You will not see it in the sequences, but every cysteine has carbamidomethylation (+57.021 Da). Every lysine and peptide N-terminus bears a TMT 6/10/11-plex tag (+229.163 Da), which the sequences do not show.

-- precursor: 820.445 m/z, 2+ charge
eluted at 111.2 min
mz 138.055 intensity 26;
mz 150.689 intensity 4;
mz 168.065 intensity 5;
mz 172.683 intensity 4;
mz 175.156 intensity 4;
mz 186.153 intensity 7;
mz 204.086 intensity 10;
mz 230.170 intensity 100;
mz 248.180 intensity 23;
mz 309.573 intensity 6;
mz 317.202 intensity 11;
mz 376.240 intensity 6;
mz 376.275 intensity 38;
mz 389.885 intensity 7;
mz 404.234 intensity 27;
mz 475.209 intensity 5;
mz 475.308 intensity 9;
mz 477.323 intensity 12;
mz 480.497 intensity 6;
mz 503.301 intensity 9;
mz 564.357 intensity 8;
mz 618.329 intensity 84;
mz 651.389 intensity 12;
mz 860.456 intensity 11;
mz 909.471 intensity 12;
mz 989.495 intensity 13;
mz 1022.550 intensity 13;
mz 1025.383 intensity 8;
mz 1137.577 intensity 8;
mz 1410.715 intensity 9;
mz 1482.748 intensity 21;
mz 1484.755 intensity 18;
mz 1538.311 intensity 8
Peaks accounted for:
230.170 → whole tag
317.202 → b1
376.240 → a2
376.275 → y1
404.234 → b2
475.308 → a3
477.323 → y2
503.301 → b3
564.357 → y3
618.329 → b4
651.389 → y4
860.456 → b6
909.471 → y6
989.495 → b7
1022.550 → y7
1137.577 → y8
Plausible peptides: {"SSVDLEESSTK": 0.99}
Elemental formula: C63[13C]8H120N14[15N]2O27 | Intensity explained: 68% | Source protein: Biorientation of chromosomes in cell division protein 1-like 1 (BOD1L1, Q8NFC6) | Protein positions: 537-547 | Observed mass: 1638.875 Da | Order not fixed by the main ion series: none

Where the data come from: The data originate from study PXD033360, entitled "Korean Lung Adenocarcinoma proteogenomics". This sample is of Homo sapiens origin. The sample: material: lung tissue; clinical group: never-smoker lung adenocarcinoma without EGFR or ALK alteration; extract: tryptic peptides, high-pH reversed-phase fraction, global proteome; fraction: 19. Protein digestion was performed with trypsin. Acquisition: HCD on Q Exactive.